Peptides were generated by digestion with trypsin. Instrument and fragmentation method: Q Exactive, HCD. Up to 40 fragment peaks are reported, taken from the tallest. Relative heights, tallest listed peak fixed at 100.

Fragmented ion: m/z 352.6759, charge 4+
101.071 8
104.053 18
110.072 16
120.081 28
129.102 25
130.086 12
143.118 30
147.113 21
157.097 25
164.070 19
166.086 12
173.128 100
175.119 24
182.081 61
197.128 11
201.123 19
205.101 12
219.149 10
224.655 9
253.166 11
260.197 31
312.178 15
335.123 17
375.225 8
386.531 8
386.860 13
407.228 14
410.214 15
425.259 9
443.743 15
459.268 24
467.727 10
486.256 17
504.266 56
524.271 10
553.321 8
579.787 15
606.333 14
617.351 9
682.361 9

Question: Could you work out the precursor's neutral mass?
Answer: Applying (m/z − 1.00728) × 4 yields 1406.674 Da.

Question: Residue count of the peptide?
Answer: 11 residues long.

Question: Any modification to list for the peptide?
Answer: None.

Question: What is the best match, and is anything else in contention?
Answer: TMQLDHEQLHR
Estimated confidence: 0.99

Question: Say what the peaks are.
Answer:
101.071,imm(Q)
104.053,imm(M)
110.072,imm(H)
175.119,y1
205.101,a2
312.178,y2
410.214,y6^2
425.259,y3
467.727,y7^2
524.271,y8^2
553.321,y4
579.787,y9-NH3^2
682.361,y5

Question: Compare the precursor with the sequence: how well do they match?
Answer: Referenced to the computed m/z of 352.6754, the error is +1.4 ppm.

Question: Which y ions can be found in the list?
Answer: y1, y2, y3, y4, y5, y6, y7 and y8.

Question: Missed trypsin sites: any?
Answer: It has none.

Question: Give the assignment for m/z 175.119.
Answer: m/z 175.119 is due to y1, that is, the last residue (R), charge 1+.